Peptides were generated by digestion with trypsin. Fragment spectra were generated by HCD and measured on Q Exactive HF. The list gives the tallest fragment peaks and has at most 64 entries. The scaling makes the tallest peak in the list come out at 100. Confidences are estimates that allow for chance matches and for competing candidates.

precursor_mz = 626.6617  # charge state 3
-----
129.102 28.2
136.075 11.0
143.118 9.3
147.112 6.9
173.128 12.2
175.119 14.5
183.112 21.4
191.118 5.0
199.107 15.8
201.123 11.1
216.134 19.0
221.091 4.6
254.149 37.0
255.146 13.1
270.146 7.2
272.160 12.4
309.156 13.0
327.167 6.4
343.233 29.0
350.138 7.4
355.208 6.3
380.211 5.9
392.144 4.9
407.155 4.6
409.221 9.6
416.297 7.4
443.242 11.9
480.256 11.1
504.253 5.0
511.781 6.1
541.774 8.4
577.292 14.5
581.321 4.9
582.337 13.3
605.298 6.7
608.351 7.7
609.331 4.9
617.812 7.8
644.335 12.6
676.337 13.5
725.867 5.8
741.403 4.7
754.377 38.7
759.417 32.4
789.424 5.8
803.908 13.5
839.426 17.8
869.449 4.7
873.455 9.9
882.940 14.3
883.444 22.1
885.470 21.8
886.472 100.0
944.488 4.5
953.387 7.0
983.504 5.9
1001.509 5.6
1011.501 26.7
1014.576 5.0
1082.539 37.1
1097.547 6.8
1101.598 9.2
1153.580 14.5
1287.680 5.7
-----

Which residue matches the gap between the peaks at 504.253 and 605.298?
The distance between the peaks is 101.045, which fits the residue mass of threonine (T), 101.048.

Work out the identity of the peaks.
175.12 [y1+ +R] | 504.25 [y4+ +NNT] | 605.30 [y5+ +T] | 676.34 [y6+ +A] | 789.42 [y7+ +I] | 886.47 [y8+ +P] | 1014.58 [y9+ +K] | 1101.60 [y10+ +S] | 644.34 [y12++ +GE] | 725.87 [y13++ +Y] | 754.38 [y14++ +G] | 803.91 [y15++ +V] | 839.43 [y16++ +A] | 882.94 [y17++ +S] | 201.12 [b2+ +LS] | 272.16 [b3+ +A] | 869.45 [y8-NH3+] | 183.11 [b2-H2O+] | 254.15 [b3-H2O+] | 173.13 [a2+] | 216.13 [int(SK)] | 221.09 [int(GY)] | 407.16 [int(GYGE)] | 136.08 [Imm-Y] | 883.44 [y17++ isotope]

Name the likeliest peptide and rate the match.
LSAVGYGESKPIATNNTR
Posterior probability: 0.99

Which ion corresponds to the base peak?
The peak at m/z 886.472 belongs to y8+, i.e. the last 8 residues (PIATNNTR), charge 1+.

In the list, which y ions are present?
y1, y4, y5, y6, y7, y8, y9, y10, y12, y13, y14, y15, y16 and y17.

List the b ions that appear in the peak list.
b2 and b3.